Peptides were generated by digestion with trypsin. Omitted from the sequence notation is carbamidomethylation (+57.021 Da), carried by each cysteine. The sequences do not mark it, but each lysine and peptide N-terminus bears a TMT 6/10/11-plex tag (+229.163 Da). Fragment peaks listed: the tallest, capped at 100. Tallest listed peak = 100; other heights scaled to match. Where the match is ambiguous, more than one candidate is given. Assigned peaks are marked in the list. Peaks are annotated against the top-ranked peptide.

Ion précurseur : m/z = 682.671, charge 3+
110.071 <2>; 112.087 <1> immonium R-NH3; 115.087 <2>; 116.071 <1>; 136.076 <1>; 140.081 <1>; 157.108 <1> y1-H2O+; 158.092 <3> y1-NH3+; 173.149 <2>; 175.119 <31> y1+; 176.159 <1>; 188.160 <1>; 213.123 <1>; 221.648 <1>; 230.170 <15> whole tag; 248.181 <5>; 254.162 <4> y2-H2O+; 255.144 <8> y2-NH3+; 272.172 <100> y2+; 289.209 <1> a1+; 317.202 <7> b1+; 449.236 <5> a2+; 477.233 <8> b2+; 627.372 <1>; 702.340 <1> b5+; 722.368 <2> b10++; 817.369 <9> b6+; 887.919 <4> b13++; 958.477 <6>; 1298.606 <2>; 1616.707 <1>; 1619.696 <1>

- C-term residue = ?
  Arginine, i.e. R.

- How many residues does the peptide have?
  Residues: 15.

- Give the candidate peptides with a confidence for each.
  SCPGADKGPDTDDPR (very high, 99%)